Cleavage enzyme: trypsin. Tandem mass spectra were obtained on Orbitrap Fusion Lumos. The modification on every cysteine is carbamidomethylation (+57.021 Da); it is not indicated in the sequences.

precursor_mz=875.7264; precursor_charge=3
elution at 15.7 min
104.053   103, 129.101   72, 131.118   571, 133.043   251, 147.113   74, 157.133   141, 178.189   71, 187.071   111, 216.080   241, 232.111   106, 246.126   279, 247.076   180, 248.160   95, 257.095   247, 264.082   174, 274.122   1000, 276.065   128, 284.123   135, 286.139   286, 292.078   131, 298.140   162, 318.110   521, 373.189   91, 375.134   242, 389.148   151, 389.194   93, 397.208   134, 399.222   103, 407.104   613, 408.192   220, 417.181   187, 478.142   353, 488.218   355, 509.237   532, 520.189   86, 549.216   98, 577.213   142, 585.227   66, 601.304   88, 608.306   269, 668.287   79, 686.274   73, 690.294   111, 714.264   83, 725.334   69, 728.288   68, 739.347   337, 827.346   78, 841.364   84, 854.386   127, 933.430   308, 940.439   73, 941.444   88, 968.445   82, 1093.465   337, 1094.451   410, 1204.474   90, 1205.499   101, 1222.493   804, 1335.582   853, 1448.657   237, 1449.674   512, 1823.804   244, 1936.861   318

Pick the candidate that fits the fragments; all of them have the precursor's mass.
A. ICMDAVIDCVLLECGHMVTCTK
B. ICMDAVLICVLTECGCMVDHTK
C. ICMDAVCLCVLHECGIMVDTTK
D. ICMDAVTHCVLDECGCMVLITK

A.

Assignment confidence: high, 99%
Ion assignments:
274.12,b2
1335.58,y11
1222.49,y10
407.10,internal CMD
509.24,y4
318.11,internal MDA
488.22,internal VIDC
478.14,internal CMDA
739.35,y6
1093.47,y9
933.43,y8
286.14,internal DAV
246.13,a2
608.31,y5
133.04,imm(C(cam))
375.13,internal DCV
1448.66,y12
408.19,y3
417.18,internal MDAV
247.08,internal MD
264.08,internal CM-CO
389.15,internal IDC
292.08,internal CM
276.07,internal DC
854.39,y14++
187.07,internal DA
690.29,b6
104.05,imm(M)
399.22,internal DAVI
248.16,y2
373.19,internal CVL
1204.47,y10-H2O
520.19,b4
968.45,y16++
668.29,y11++
147.11,y1
129.10,y1-H2O